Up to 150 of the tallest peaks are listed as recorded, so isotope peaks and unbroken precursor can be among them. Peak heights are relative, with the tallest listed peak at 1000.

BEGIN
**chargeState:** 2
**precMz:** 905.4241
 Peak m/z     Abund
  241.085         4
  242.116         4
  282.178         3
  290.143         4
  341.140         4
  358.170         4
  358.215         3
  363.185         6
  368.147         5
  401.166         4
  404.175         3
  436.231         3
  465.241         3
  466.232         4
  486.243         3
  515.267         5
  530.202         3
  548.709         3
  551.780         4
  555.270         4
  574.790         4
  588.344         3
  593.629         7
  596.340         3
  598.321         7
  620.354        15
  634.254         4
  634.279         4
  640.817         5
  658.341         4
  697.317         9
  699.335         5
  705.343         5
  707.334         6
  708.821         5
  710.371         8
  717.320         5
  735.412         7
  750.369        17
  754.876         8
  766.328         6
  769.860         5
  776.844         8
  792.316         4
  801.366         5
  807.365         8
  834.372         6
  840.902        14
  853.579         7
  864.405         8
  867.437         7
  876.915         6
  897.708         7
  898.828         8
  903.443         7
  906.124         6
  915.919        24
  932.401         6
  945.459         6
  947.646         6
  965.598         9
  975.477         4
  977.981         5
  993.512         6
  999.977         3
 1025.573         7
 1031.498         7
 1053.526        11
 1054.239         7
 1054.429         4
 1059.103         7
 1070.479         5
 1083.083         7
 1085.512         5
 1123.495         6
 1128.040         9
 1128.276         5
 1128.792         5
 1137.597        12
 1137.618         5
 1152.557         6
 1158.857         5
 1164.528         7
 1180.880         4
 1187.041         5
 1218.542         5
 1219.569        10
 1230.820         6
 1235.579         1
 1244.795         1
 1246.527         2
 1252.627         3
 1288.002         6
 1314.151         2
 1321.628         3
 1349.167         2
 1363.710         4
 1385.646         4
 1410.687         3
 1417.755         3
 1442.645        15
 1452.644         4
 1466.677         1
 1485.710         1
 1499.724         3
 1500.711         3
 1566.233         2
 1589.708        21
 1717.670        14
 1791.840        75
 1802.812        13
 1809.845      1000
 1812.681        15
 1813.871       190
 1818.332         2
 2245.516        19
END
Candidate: EGDVEKC(cam)KEDAIFNR (about even, 60%)
Observed mass: 1808.834 Da
Identified fragments: 436.231 (y3); 620.354 (y5); 864.405 (y7); 1152.557 (y9); 640.817 (y10++); 705.343 (y11++); 754.876 (y12++); 840.902 (y14++); 401.166 (b4); 530.202 (b5); 975.477 (y8-NH3); 1809.845 (p)

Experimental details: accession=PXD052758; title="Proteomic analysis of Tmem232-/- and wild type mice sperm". Biological source: Mus musculus. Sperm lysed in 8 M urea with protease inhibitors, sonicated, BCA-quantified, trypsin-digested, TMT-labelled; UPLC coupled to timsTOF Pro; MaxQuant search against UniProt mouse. Proteolytic enzyme: trypsin. The peptides were measured on timsTOF Pro. Where isotope peaks gave a fragment's charge, it was converted to its singly charged m/z.